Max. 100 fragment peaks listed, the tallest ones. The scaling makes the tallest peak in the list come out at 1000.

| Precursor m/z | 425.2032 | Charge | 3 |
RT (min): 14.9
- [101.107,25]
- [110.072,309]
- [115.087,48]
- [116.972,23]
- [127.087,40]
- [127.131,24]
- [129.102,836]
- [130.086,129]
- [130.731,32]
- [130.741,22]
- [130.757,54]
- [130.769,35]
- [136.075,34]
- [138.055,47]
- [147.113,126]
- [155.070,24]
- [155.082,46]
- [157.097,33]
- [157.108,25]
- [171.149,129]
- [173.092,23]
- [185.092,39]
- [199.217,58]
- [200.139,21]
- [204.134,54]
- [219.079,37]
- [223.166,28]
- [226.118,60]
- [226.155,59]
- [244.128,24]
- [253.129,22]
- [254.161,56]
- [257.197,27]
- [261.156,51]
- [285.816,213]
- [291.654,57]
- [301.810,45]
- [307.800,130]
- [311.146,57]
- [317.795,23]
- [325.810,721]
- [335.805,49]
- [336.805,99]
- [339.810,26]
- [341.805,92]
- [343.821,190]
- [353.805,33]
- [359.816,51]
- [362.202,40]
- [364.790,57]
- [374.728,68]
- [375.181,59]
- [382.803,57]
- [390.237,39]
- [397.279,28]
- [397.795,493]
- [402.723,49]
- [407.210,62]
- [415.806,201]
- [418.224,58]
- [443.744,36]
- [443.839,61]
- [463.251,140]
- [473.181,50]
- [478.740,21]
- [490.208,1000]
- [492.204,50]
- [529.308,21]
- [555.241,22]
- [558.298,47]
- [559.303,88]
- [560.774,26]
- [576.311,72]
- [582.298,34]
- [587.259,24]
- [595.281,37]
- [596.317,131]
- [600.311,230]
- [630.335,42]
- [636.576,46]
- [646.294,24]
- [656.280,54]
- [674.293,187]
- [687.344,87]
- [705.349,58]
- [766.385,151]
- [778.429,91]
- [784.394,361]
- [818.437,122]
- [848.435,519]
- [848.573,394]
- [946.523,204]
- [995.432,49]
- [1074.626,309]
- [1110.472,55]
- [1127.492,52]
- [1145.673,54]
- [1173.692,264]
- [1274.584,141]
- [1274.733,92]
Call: RMSDPSHTTNK (confidence 99%)
Formula: C50H84N18O19S | Calculated monoisotopic mass: 1272.5881 Da | Explained intensity: 38% | Backbone bonds with an ion: 8 of 10 | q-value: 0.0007 | Protein: Nucleosome-remodeling factor subunit BPTF (BPTF, Q12830) | Location: 1275-1285 | Neutral mass: 1272.588 Da | Order not fixed by the main ion series: R1-S3
Annotation: 101.107: K immonium; 110.072: H immonium; 129.102: y1-H2O; 130.086: y1-NH3; 147.113: y1; 173.092: y3-NH3(2+); 244.128: y2-NH3; 261.156: y2; 291.654: y5-H2O(2+); 362.202: y3; 375.181: b3; 463.251: y4; 473.181: b4-NH3; 490.208: b4; 555.241: b10-H2O(2+); 582.298: y5-H2O; 587.259: b5; 600.311: y5; 646.294: a6; 656.280: b6-H2O; 674.293: b6; 687.344: y6; 766.385: y7-H2O; 784.394: y7; 995.432: b9-H2O; 1110.472: b10-NH3; 1127.492: b10

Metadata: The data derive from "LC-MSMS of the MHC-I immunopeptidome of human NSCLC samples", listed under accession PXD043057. Source organism: Homo sapiens. These are peptides measured without any protease digest. For these measurements the instrument was orbitrap.